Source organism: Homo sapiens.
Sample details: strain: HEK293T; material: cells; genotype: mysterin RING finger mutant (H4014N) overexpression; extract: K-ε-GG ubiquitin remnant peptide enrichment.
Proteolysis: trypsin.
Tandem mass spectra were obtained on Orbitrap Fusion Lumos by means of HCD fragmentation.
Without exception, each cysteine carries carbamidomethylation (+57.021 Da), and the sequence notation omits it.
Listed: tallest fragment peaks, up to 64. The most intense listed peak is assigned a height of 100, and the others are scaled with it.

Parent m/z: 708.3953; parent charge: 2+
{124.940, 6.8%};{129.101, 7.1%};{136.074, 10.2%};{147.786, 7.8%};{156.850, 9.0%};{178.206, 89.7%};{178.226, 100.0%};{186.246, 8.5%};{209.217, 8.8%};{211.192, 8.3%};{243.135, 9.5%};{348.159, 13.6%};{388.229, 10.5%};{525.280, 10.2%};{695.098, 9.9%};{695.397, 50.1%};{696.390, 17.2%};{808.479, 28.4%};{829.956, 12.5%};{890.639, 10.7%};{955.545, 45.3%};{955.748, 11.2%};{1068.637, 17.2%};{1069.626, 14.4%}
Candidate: VTM[Oxidation]LFLGLHNVR - firm
Mass error: +0.4 ppm
Explained intensity: 34%
Bonds covered: 6 of 11
From protein: Aspartate--tRNA ligase, cytoplasmic (DARS1, P14868)
Protein positions: 476-487
Neutral mass: 1414.776 Da
Stretches of unproven order: V1-M3, G7-L8, N10-R12
Fragment assignments: 695.397 is y6; 955.545 is y8; 808.479 is y7; 1068.637 is y9; 348.159 is b3; 388.229 is y3; 525.280 is y4